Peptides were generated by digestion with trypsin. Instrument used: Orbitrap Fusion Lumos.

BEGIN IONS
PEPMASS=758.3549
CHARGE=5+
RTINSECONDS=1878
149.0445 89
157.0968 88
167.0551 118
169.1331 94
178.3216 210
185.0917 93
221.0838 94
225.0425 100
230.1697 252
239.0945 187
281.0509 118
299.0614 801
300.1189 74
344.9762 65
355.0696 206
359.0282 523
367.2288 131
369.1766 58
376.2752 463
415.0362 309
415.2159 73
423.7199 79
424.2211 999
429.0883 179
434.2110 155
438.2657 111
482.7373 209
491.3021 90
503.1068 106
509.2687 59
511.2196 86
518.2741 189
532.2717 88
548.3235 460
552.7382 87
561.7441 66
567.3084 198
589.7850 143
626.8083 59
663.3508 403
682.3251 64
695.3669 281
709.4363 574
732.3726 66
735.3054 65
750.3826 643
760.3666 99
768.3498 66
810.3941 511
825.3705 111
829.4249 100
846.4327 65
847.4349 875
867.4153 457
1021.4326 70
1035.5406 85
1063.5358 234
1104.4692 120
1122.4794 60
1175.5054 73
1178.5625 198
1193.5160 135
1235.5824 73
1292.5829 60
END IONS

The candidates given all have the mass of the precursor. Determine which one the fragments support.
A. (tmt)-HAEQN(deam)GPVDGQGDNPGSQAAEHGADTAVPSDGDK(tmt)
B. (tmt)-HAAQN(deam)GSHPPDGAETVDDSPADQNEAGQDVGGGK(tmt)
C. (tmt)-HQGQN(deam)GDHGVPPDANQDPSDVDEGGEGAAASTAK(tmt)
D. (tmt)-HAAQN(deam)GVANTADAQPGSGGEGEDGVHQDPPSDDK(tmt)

Answer: A
Matched b and y ions by option: 24 for A, 3 for B, 2 for C and 5 for D.

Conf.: 0.98
Fragment ions:
- y1, 376.2752
- y2, 491.3021
- y3, 548.3235
- y4, 663.3508
- y5, 750.3826
- y6, 847.4349
- y6(2+), 424.2211
- y8(2+), 509.2687
- b1, 367.2288
- b2, 438.2657
- b3, 567.3084
- b4, 695.3669
- b5, 810.3941
- b6, 867.4153
- b6(2+), 434.2110
- b7(2+), 482.7373
- b8, 1063.5358
- b8(2+), 532.2717
- b9, 1178.5625
- b9(2+), 589.7850
- b10, 1235.5824
- b11(2+), 682.3251
- b13(2+), 768.3498
- b14(2+), 825.3705
- y5-H2O, 732.3726
- y6-H2O, 829.4249
- y6-H2O(2+), 415.2159
- a8, 1035.5406
- internal PS-CO, 157.0968
- internal PS, 185.0917
- internal PSD, 300.1189
- internal N(deam)GPV, 369.1766
- cleaved tag, 230.1697